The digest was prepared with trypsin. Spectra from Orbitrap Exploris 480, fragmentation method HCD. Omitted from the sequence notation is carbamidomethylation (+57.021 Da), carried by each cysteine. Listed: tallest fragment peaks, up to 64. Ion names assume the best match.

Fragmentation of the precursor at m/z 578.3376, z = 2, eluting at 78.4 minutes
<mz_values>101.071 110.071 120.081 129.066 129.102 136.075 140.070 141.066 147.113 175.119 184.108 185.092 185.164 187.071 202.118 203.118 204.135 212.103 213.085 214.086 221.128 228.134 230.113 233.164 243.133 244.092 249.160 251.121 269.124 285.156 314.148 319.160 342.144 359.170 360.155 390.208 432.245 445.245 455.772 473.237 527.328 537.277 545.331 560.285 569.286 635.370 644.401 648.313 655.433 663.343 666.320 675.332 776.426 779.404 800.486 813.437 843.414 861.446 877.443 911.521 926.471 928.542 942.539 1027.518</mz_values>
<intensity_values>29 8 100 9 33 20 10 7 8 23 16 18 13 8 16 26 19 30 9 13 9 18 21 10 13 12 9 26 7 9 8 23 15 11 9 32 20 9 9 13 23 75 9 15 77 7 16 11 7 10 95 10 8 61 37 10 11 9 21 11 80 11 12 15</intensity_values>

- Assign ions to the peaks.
  y1 +K: 147.11
y2 +G: 204.14
y3 +N[Deamidated]: 319.16
y4 +L: 432.25
y5 +I: 545.33
y6 +V: 644.40
y8 +GV: 800.49
y9 +Q: 928.54
b2 +AG: 129.07
b3 +V: 228.13
y1-H2O: 129.10
y9-NH3: 911.52
a2: 101.07

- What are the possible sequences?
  {"AGVQGVVILN[Deamidated]GK": "very strong"}

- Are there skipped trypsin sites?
  Missed cleavages: none.